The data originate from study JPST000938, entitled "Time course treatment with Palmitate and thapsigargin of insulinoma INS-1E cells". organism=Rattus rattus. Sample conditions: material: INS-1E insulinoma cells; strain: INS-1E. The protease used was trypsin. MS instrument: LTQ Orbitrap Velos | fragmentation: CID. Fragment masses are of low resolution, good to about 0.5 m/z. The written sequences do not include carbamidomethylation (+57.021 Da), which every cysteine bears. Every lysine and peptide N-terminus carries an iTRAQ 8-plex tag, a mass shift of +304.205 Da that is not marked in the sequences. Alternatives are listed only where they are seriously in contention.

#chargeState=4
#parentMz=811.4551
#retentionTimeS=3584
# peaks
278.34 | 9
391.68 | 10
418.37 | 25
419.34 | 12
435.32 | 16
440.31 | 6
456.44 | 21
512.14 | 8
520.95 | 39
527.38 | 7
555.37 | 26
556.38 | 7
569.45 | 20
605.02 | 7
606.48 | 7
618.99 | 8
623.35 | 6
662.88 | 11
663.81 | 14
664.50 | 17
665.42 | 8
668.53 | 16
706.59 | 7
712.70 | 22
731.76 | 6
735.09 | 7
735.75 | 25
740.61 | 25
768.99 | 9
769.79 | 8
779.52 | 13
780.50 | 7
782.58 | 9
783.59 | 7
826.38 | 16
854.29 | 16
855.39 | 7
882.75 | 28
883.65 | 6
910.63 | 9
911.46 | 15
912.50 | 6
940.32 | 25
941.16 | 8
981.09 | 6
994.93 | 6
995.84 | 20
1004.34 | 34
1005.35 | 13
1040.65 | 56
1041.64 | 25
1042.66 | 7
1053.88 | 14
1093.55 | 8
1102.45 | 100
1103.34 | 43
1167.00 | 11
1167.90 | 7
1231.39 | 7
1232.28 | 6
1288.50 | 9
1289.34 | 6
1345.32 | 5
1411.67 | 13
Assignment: LHLNEEPVQDLNIVLKDNDFLR
Posterior probability: 99%
Could also be: -
Formula: C131[13C]14H236N38[15N]2O43 | Observed mass: 3241.791 Da | Residues the ladder does not order: N18-D19, F20-R22
Labelled peaks:
  278.34 b2^2+
  418.37 b1
  435.32 y3
  456.44 b5^2+
  520.95 b6^2+
  527.38 a2
  555.37 b2
  556.38 b2 iso1
  569.45 b7^2+
  606.48 y7^2+
  618.99 b8^2+
  662.88 y8^2+
  664.50 y5
  665.42 y5 iso1
  668.53 b3
  712.70 y9^2+
  740.61 b10^2+
  768.99 y10^2+
  779.52 y6
  780.50 y6 iso1
  782.58 b4
  826.38 y11^2+
  854.29 b12^2+
  882.75 y12^2+
  910.63 b13^2+
  911.46 b5
  912.50 b5 iso1
  940.32 y13^2+
  1004.34 y14^2+
  1040.65 b6
  1041.64 b6 iso1
  1053.88 y15^2+
  1102.45 y16^2+
  1167.00 y17^2+
  1231.39 y18^2+
  1288.50 y19^2+